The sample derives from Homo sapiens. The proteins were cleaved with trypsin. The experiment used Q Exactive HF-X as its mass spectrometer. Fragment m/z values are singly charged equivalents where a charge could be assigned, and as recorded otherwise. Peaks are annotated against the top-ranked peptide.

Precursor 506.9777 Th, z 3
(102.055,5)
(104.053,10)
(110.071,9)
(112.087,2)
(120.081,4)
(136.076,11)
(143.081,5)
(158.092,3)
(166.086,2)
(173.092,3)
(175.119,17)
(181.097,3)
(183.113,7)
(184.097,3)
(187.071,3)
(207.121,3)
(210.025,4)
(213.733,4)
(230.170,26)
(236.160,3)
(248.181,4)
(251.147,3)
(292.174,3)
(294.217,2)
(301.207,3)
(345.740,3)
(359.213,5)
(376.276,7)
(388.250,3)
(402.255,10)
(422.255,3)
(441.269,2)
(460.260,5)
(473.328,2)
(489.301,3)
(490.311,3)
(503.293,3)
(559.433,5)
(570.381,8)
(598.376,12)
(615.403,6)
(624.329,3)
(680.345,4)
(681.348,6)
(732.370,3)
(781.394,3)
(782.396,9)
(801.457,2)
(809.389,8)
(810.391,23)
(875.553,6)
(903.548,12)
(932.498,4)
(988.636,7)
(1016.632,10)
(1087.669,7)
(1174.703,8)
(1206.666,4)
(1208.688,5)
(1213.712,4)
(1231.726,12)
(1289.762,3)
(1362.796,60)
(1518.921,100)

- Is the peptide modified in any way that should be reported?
  Yes. On the peptide: a TMT 6/10/11-plex tag on the N-terminus and a TMT 6/10/11-plex tag on K1.

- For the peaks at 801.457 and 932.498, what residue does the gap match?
  Gap: 131.041 | Match: methionine (M) | Residue mass: 131.040

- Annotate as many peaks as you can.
  175.119 -> y(1); 503.293 -> y(5); 801.457 -> y(8); 932.498 -> y(9); 294.217 -> b(1)²⁺; 388.250 -> b(3)²⁺; 903.548 -> b(4); 1016.632 -> b(5); 1087.669 -> b(6); 1174.703 -> b(7); 1231.726 -> b(8); 158.092 -> y(1)-NH3; 1213.712 -> b(8)-H2O; 559.433 -> a(1); 875.553 -> a(4); 988.636 -> a(5); 1518.921 -> parent; 104.053 -> M immonium; 112.087 -> R-NH3 immonium; 230.170 -> whole tag

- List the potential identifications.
  [TMT6plex]-K[TMT6plex]MGQLASGIR - very strong

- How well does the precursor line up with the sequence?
  Expected m/z 506.9779; deviation -0.3 ppm.

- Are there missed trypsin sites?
  Number missed: 1, directly after K1.

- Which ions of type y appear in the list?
  y1, y5, y8 and y9.

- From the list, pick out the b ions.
  b1, b3, b4, b5, b6, b7 and b8.